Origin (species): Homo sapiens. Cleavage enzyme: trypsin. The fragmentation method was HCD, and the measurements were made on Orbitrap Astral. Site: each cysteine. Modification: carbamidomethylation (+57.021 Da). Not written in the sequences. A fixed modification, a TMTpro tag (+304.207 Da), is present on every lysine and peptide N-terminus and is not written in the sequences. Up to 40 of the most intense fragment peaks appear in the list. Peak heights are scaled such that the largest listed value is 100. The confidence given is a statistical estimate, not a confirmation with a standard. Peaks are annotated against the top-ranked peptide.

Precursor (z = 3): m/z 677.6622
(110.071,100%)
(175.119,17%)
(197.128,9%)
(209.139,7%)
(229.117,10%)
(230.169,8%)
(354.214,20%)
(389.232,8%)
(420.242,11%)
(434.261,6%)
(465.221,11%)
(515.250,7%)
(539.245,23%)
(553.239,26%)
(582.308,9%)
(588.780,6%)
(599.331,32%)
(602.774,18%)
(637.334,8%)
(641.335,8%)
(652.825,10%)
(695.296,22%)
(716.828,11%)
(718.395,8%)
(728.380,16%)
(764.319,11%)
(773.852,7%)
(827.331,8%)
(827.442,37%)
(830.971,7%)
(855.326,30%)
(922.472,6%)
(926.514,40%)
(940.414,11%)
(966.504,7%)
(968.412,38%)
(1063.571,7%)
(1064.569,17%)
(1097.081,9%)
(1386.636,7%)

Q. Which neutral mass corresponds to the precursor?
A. M = (m/z − 1.00728) × 3 = 2029.965 Da.

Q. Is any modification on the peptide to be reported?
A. No.

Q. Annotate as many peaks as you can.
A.
110.071	H immonium
175.119	y1
197.128	int(PV)
229.117	int(VE)
354.214	y3-NH3
420.242	b1
553.239	b6^2
582.308	y5-NH3
599.331	y5
602.774	b7^2
695.296	b3
716.828	b9^2
728.380	y6
827.331	a4
827.442	y7
855.326	b4
926.514	y8
940.414	a5
968.412	b5
1063.571	y9

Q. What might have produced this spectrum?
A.
* DCDCLHVVEPMPVR (prob. 0.99)